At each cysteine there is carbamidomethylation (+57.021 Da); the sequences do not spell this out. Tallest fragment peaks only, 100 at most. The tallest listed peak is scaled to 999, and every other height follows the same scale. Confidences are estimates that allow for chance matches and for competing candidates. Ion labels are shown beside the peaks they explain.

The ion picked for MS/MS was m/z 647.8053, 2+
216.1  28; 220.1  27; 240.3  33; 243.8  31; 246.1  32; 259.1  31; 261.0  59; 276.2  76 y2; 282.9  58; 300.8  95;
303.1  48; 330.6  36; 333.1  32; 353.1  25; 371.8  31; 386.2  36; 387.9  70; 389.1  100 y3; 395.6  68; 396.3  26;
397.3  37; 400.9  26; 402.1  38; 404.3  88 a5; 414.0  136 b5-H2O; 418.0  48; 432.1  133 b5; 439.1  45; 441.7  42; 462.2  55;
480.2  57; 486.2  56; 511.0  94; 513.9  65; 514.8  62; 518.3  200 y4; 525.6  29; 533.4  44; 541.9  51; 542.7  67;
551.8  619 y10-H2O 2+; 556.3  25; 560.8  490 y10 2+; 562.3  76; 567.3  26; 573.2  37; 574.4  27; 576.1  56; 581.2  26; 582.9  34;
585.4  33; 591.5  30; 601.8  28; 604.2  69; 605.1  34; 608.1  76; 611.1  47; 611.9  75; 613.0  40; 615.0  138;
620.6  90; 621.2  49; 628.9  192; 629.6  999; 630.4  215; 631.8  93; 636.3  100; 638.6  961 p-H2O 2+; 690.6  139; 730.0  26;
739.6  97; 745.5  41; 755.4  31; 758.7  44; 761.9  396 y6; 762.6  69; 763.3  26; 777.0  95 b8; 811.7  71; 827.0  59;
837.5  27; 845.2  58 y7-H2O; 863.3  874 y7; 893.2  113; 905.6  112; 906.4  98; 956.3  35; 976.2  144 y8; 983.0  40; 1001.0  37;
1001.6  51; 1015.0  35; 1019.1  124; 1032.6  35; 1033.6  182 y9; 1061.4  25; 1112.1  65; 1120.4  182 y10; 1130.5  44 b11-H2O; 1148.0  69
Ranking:
1) SSSGLTDEEIEK (prob. 99%)
Modifications: none | Theoretical neutral mass: 1293.5936 Da | Error: +1.9 ppm | Cleavages seen: 8 of 11 | Protein match: Chaperone protein DnaK (dnaK, A0A2T5ILN3) | Location: 474-485 | Protein's organism: Trichococcus patagoniensis | Order not fixed by the main ion series: D7-E8, E11-K12

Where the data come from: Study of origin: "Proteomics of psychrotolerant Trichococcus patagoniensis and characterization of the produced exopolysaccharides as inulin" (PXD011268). The sample analysed here came from Trichococcus patagoniensis. Recorded for this sample: strain: DSM 18806T; material: cells; treatment: growth at 30 °C; extract: French press lysate, in-gel tryptic digest; fraction: gel slice a. The peptides come from proteins digested with trypsin. Fragmentation: CID; instrument: LTQ Orbitrap. MS2 resolution: low (0.5 m/z tolerance).